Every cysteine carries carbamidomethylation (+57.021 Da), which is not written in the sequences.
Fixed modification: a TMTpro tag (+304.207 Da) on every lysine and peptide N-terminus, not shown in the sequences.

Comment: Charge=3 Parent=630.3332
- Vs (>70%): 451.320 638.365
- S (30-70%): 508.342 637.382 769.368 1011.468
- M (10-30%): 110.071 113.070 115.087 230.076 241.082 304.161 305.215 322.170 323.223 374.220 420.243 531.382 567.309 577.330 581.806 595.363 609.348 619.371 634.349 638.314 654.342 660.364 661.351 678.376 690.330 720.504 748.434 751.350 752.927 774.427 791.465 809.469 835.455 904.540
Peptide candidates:
1) N(deam)FSDNQLQEGK: very high
Precursor mass error: -2.4 ppm
Share of listed intensity explained: 42%
Bond coverage: 8 of 10
From protein: Transgelin-2 (TAGLN2, P37802)
Protein positions: 161-171
Species: Homo sapiens
Measured neutral mass: 1887.978 Da
Residues the ladder does not order: N5-Q6, L7-Q8
Fragment annotation:
y1 451.320
y2 508.342
y3 637.382
b1 420.243
b2 567.309
b3 654.342
b4 769.368
b6 1011.468
y3-H2O 619.371
y4-H2O(2+) 374.220
internal DN 230.076
whole tag 305.215

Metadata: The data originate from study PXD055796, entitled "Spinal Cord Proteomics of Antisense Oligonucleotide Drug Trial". Sampled organism(s): Homo sapiens. Recorded for this sample: run type: fraction series; material: spinal cord tissue; extract: high-pH reversed-phase peptide fraction; fraction: 54. Digested with trypsin. Instrument: Orbitrap Astral, HCD.